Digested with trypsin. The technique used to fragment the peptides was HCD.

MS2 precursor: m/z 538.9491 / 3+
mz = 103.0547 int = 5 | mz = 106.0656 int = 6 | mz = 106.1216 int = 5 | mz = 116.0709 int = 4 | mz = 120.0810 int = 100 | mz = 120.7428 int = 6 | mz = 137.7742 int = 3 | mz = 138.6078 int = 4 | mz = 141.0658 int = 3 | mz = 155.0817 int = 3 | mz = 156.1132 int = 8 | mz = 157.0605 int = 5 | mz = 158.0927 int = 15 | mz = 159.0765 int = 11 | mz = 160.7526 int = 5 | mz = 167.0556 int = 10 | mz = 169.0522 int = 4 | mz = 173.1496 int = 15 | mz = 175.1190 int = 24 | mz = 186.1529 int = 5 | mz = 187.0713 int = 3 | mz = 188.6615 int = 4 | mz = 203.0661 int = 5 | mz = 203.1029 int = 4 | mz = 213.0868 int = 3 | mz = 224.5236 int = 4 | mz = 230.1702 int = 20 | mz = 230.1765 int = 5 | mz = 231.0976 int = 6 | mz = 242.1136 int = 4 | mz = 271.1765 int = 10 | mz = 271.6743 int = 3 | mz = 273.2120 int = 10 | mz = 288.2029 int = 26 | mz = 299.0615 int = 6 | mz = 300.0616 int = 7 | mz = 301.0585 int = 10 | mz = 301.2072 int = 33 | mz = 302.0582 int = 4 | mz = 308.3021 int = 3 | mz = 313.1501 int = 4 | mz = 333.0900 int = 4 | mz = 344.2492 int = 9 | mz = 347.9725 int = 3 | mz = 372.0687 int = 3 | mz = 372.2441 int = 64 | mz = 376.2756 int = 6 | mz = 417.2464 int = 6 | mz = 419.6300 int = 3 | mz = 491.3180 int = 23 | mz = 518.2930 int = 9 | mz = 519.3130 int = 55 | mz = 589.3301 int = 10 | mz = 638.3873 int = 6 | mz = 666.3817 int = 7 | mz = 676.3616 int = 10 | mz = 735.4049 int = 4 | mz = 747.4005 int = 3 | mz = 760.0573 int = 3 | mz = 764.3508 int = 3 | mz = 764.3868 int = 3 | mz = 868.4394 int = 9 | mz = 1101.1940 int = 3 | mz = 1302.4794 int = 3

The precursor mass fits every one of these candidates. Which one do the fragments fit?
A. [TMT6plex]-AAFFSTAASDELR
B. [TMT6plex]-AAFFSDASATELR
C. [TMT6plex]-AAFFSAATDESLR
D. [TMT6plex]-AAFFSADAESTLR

B
Per candidate, the matched b and y ions number 7 for A, 12 for B, 6 for C and 7 for D.

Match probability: 99%
What each peak is: 120.0810 [imm(F)]; 141.0658 [internal AS-H2O]; 158.0927 [y1-NH3]; 159.0765 [internal AS]; 175.1190 [y1]; 187.0713 [internal DA]; 203.0661 [internal SD]; 203.1029 [internal TE-CO]; 213.0868 [internal TE-H2O]; 230.1702 [whole tag]; 231.0976 [internal TE]; 271.1765 [y2-NH3]; 273.2120 [a1]; 288.2029 [y2]; 301.2072 [b1]; 344.2492 [a2]; 372.2441 [b2]; 417.2464 [y3]; 491.3180 [a3]; 518.2930 [y4]; 519.3130 [b3]; 589.3301 [y5]; 638.3873 [a4]; 666.3817 [b4]; 676.3616 [y6]; 735.4049 [b5-H2O]; 747.4005 [y7]; 868.4394 [b6]